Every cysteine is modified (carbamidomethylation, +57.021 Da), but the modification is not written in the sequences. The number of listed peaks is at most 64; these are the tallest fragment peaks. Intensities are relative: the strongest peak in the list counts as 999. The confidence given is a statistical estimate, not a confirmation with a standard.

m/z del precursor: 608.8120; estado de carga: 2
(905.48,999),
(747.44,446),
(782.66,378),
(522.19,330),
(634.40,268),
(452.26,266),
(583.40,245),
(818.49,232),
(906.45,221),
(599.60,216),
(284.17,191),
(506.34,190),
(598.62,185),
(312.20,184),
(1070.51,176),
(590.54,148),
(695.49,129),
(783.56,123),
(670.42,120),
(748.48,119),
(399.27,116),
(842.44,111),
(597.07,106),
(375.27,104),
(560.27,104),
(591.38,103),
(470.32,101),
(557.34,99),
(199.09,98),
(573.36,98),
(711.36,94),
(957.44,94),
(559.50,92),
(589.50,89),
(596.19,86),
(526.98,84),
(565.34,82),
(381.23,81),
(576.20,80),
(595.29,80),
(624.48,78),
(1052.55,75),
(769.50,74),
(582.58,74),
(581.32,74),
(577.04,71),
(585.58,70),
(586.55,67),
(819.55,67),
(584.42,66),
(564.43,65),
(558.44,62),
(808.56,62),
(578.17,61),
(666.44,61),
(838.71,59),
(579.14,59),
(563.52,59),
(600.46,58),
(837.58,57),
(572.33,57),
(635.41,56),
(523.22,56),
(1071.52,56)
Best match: (+26)-DGISALQMDIK
Certainty: 0.85
Next best: other (0.15)
Bonds covered: 9 of 10; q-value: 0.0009; Measured neutral mass: 1215.609 Da
Peak labels: {"b2+": 199.09, "a3+": 284.17, "b3+": 312.20, "y3+": 375.27, "b4-H2O+": 381.23, "b4+": 399.27, "b5-H2O+": 452.26, "b5+": 470.32, "y4+": 506.34, "b6-H2O+": 565.34, "b6+": 583.40, "b6+ 13C": 584.42, "y5+": 634.40, "y5+ 13C": 635.41, "b7+": 711.36, "y6+": 747.44, "y6+ 13C": 748.48, "y7+": 818.49, "y7+ 13C": 819.55, "b8+": 842.44, "y8+": 905.48, "y8+ 13C": 906.45, "b9+": 957.44, "b10-H2O+": 1052.55, "b10+": 1070.51, "b10+ 13C": 1071.52}

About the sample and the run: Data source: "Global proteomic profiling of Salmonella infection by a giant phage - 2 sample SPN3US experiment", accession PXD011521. Protein cleavage by trypsin. The instrument in this experiment was LTQ Orbitrap Velos. Fragment masses are of low resolution, good to about 0.5 m/z.